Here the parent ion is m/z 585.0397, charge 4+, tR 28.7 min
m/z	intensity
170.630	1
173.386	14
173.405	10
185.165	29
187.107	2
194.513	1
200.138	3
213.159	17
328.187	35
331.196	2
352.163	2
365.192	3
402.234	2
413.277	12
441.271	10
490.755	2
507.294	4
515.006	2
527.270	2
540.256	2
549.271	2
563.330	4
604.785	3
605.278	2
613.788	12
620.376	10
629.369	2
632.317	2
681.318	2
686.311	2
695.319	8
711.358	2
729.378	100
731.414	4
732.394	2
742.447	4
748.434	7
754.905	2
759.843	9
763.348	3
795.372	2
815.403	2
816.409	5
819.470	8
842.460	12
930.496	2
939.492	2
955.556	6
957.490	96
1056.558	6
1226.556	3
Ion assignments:
507.294  y4
540.256  b11-H2O++
549.271  b11++
604.785  b12-H2O++
605.278  b12-NH3++
613.788  b12++
620.376  y5
686.311  b13-H2O++
695.319  b13++
731.414  y6-NH3
748.434  y6
759.843  b14++
795.372  b15++
819.470  y7
930.496  y8-H2O
1226.556  b12
Best hit: GKDAIDGHTTTEYEAQINFVK - high
Error: +0.5 ppm; Bond coverage: 7 of 20; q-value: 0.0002; Protein match: Lipoprotein LprG (FEAC_11590, A0A0D8FUR9); Protein positions: 180-200; Order taken from the database: G1-T11, N18-K21

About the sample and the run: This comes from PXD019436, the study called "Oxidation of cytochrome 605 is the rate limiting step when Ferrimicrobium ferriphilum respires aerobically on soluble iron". The sample comes from Ferrimicrobium acidiphilum DSM 19497. Experimental condition: run type: fraction series; strain: DSM 19497; material: cells; fraction: basic reverse phase fraction 07. Protease: trypsin. Instrument: Orbitrap Fusion; fragmentation: HCD.